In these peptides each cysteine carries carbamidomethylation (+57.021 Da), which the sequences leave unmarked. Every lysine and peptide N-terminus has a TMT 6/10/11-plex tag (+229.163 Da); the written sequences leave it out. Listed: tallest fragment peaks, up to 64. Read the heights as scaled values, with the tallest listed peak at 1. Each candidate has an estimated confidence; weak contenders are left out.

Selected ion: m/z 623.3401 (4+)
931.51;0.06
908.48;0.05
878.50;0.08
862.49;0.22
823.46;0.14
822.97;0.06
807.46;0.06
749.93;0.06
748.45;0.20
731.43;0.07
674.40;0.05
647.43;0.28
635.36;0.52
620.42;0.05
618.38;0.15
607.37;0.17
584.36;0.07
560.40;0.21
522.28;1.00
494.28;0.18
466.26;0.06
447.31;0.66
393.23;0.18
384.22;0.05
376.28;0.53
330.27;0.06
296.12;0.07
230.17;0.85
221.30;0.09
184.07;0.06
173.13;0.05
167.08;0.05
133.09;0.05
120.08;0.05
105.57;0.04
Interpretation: YEILNS[+79.9663]PEKACSLAK (99%)
Modifications: phosphorylation on S6; Matched intensity: 85%; Bonds covered: 13 of 14; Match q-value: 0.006; Specificity: one end was not made by the enzyme; Order taken from the database: P7-E8
Assignments:
230.17	whole tag
376.28	y1
393.23	b1
447.31	y2
494.28	a2
522.28	b2
560.40	y3
584.36	int PEK
607.37	a3
618.38	y7 2+
635.36	b3
647.43	y4
731.43	y9 2+
748.45	b4
807.46	y5
822.97	y11-H3PO4 2+
862.49	b5
878.50	y6
931.51	b6-H3PO4

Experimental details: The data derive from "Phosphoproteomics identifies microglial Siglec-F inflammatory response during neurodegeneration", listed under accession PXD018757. Material from Mus musculus was analysed. Enzyme: trypsin. Dissociation method: HCD.